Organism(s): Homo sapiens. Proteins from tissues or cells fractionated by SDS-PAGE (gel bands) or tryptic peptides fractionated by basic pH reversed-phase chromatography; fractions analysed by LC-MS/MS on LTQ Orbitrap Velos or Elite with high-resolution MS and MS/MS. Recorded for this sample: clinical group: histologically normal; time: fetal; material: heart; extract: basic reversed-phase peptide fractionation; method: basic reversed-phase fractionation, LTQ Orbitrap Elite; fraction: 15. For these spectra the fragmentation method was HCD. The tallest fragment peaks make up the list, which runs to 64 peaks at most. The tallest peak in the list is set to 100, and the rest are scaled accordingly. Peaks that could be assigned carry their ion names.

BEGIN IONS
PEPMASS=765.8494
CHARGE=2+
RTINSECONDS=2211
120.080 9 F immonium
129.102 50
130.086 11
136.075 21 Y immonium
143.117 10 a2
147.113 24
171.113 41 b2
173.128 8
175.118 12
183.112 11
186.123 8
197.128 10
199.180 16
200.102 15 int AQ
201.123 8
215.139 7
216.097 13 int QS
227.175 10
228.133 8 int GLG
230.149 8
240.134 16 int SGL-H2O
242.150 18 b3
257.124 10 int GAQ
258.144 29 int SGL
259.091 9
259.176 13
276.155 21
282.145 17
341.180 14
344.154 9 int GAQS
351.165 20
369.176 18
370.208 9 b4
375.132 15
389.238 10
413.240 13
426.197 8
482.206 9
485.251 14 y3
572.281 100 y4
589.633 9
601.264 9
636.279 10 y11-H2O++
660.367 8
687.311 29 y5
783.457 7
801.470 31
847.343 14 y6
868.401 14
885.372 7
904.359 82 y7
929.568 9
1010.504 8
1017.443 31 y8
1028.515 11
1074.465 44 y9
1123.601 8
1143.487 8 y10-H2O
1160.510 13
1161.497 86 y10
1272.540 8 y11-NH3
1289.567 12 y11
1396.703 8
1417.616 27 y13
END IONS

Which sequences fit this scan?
{"IGAQSGLGC[Carbamidomethyl]N[Deamidated]SFRY": "fairly confident"}